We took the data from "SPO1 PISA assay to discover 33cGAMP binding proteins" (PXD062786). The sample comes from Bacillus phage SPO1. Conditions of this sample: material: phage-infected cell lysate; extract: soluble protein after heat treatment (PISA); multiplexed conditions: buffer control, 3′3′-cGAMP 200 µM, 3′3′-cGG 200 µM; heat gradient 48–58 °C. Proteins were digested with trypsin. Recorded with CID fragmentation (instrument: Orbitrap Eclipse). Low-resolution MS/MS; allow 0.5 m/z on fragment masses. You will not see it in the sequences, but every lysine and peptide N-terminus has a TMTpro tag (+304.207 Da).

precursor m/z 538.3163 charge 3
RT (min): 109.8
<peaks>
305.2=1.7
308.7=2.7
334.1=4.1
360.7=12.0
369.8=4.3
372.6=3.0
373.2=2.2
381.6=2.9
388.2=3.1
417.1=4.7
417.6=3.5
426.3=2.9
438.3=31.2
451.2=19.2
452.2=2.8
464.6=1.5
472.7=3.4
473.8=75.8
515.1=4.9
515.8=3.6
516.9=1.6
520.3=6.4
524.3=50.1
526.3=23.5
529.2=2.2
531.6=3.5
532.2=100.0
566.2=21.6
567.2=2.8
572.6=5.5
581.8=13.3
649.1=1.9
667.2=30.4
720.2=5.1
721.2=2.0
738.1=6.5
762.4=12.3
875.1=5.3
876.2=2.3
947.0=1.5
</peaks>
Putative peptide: DLTQLATDK
Confidence in the match: very strong, 99%
Monoisotopic mass: 1611.9329 Da
Cleavages seen: 5 of 8
Peak identities:
334.1 → y_3^2
360.7 → y_4-H2O^2
369.8 → y_4^2
372.6 → b_4-H2O^2
381.6 → b_4^2
426.3 → y_5^2
438.3 → b_5^2
451.2 → y_1
452.2 → y_1 iso1
473.8 → b_6^2
524.3 → b_7^2
532.2 → precursor-H2O^3
566.2 → y_2
567.2 → y_2 iso1
572.6 → b_8-H2O^2
581.8 → b_8^2
667.2 → y_3
762.4 → b_4